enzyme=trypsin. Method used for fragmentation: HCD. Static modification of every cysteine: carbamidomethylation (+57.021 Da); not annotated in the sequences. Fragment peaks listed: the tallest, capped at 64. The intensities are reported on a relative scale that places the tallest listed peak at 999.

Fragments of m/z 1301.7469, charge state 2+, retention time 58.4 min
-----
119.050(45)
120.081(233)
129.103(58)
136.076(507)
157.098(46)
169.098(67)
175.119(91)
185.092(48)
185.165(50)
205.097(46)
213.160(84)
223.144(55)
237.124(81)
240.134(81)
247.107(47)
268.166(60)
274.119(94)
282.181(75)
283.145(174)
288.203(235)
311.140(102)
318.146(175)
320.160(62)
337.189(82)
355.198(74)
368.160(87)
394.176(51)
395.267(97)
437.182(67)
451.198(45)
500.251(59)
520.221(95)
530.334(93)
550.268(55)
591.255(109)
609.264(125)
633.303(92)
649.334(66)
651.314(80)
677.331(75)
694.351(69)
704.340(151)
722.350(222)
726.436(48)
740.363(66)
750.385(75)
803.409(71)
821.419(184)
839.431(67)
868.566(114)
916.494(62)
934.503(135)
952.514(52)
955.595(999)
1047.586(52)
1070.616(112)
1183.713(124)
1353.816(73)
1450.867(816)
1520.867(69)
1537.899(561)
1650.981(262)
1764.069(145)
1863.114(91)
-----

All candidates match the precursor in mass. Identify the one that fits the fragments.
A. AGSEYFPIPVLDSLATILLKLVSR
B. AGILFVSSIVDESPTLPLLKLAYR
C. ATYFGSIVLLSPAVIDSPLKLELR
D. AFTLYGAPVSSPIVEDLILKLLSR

C
b and y ions with a match: 1 for A, 1 for B, 15 for C and 3 for D.

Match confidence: confident, 99%
What each peak is: F immonium (120.081), Y immonium (136.076), SP-CO internal (157.098), PA internal (169.098), y1 (175.119), SP internal (185.092), IV-CO internal (185.165), FG internal (205.097), IV internal (213.160), PAV internal (268.166), YF-CO internal (283.145), y2 (288.203), YF internal (311.140), b3-H2O (318.146), SPAV internal (355.198), YFG internal (368.160), y4 (530.334), b6-H2O (609.264), b7-H2O (722.350), b7 (740.363), b8-H2O (821.419), b8 (839.431), y7 (868.566), b9-H2O (934.503), b9 (952.514), y8 (955.595), b10-H2O (1047.586), y9 (1070.616), y10 (1183.713), y12 (1353.816), y13 (1450.867), y14-NH3 (1520.867), y14 (1537.899), y15 (1650.981), y16 (1764.069)